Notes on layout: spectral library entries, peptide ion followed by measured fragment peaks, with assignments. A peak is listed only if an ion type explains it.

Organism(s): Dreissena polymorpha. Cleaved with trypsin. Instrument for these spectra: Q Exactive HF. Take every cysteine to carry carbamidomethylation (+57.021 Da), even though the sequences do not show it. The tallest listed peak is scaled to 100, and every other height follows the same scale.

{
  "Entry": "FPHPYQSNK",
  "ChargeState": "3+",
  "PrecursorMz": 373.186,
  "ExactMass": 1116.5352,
  "mzs": [84.0450, 84.0814, 87.0558, 101.0715, 110.0716, 120.0810, 129.1023, 130.0866, 136.0758, 147.1129, 245.1317, 261.1538, 348.1884, 368.6855, 382.1886, 389.1821, 437.2141, 459.2207, 639.3118, 719.3436, 736.3628],
  "intensities": [14, 13, 1, 5, 32, 100, 17, 6, 11, 10, 6, 1, 4, 2, 3, 5, 2, 4, 2, 1, 17],
  "assignment": ["imm. Q-NH3", "imm. K-NH3", "imm. N", "imm. Q", "imm. H", "imm. F", "y1-H2O", "y1-NH3", "imm. Y", "y1", "b2", "y2", "y3", "y6²⁺", "b3", "PYQ internal", "y7²⁺", "y4-NH3", "y5", "y6-NH3", "y6"]
}
Confidence: secure, 99%

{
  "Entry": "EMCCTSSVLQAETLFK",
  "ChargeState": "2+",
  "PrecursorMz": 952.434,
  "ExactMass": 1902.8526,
  "mzs": [133.0429, 147.1126, 233.0953, 242.1487, 243.0803, 261.0891, 262.0869, 276.1702, 292.0763, 293.0735, 294.1805, 321.0687, 403.1095, 407.2656, 421.1201, 422.1151, 508.3119, 637.3574, 664.1857, 708.3920, 818.4382, 819.4241, 836.4458, 949.5362, 1048.6034, 1135.6366, 1222.6666, 1323.7128, 1483.7563, 1643.7786],
  "intensities": [91, 23, 33, 13, 20, 14, 9, 5, 5, 5, 48, 26, 100, 16, 29, 13, 45, 29, 4, 58, 10, 21, 39, 88, 34, 53, 71, 52, 34, 11],
  "assignment": ["imm. C(cam)", "y1", "a2", "LQ internal", "b2-H2O", "b2", "CT internal", "y2-H2O", "MC internal", "CC-CO internal", "y2", "CC internal", "b3-H2O", "y3", "b3", "CCT internal", "y4", "y5", "b5-H2O", "y6", "y7-H2O", "y7-NH3", "y7", "y8", "y9", "y10", "y11", "y12", "y13", "y14"]
}
Confidence: secure, 99%